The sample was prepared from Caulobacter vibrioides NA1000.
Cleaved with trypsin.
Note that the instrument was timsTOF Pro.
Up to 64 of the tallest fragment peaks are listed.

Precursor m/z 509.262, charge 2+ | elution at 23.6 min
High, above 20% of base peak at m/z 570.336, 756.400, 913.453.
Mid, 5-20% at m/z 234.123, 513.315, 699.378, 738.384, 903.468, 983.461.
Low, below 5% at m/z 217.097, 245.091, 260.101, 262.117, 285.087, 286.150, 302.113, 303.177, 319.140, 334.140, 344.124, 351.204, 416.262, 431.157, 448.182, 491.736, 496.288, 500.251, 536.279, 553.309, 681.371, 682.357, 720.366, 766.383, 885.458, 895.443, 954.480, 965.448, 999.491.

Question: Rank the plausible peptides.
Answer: NFGEGPIQR
Confidence: confident

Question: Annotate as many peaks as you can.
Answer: 756.400 y_7, 570.336 y_5, 699.378 y_6, 513.315 y_4, 234.123 a_2, 903.468 y_8, 738.384 y_7-H2O, 262.117 b_2, 319.140 b_3, 303.177 y_2, 245.091 b_2-NH3, 553.309 y_5-NH3, 681.371 y_6-H2O, 416.262 y_3, 500.251 prec-H2O 2+, 431.157 b_4-NH3, 302.113 b_3-NH3, 496.288 y_4-NH3, 286.150 y_2-NH3, 448.182 b_4, 682.357 y_6-NH3, 334.140 int FGE, 885.458 y_8-H2O

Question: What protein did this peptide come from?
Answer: Succinate dehydrogenase flavoprotein subunit (CCNA_03642, A0A0H3CCQ9), residues 128 to 136.

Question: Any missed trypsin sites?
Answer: No missed cleavages.

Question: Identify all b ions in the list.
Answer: b2, b3 and b4.

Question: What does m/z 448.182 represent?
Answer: The annotation at m/z 448.182 is b_4, which stands for the first 4 residues (NFGE), charge 1+.